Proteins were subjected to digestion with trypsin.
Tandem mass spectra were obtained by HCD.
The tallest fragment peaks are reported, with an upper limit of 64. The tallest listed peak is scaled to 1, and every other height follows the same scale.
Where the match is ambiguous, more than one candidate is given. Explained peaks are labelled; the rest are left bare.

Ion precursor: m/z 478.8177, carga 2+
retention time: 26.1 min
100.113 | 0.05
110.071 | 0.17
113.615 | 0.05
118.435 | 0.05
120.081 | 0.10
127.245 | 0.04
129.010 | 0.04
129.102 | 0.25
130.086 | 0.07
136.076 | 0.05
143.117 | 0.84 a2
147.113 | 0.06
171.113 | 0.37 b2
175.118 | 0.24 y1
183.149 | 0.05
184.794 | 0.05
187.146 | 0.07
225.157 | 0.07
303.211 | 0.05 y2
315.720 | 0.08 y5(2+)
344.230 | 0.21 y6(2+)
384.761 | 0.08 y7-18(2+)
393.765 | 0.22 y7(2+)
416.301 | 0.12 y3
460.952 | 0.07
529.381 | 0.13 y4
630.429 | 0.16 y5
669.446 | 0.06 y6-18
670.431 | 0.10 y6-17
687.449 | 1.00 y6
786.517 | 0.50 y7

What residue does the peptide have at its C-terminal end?
That is arginine (R).

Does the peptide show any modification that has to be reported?
No, none to report.

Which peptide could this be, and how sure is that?
GLVGTIIKR [99%]

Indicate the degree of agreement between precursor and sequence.
By calculation the m/z is 478.8162, which means an error of +3.1 ppm.

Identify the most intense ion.
m/z 687.449 = y6; the last 6 residues (GTIIKR), charge 1+.

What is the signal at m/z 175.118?
m/z 175.118: y1, the last residue (R), charge 1+.